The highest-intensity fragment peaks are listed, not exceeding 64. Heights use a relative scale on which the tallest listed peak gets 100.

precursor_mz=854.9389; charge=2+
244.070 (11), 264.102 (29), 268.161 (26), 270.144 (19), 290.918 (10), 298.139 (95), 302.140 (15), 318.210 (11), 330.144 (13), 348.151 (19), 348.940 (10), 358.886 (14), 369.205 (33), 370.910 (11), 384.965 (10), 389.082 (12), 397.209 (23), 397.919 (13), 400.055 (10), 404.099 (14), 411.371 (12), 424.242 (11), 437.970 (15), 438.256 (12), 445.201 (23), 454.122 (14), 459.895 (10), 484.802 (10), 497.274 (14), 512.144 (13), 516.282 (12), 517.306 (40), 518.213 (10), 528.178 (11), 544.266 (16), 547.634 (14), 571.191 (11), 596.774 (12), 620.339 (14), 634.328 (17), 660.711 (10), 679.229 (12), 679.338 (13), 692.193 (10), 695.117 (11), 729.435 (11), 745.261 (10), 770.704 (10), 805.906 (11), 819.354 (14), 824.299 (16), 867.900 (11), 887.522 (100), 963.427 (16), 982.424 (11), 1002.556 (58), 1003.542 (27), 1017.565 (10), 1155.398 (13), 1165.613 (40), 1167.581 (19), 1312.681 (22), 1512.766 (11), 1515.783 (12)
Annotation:
517.306 y5
887.522 y9
1002.556 y10 +D
1165.613 y11 +Y
1312.681 y12 +F
1512.766 y14 +AE
268.161 b3 +VPA
397.209 b4 +E
544.266 b5 +F
516.282 a5
298.139 int PAE
330.144 int AEF-H2O
348.151 int AEF
Candidate: VPAEFYDTGVLSVGVR
Certainty: strong
Other possibilities: nothing close
Theoretical neutral mass: 1707.8832 Da
Error: -11.7 ppm
Cleavages seen: 7 of 15
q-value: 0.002
From protein: VWFD domain-containing protein (A0A516EZ45)
Residues: 278-293
Species: Amphora coffeiformis
Neutral mass: 1707.863 Da

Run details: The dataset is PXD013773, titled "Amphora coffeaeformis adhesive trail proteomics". Organism: Amphora coffeiformis. The proteins had been digested by trypsin.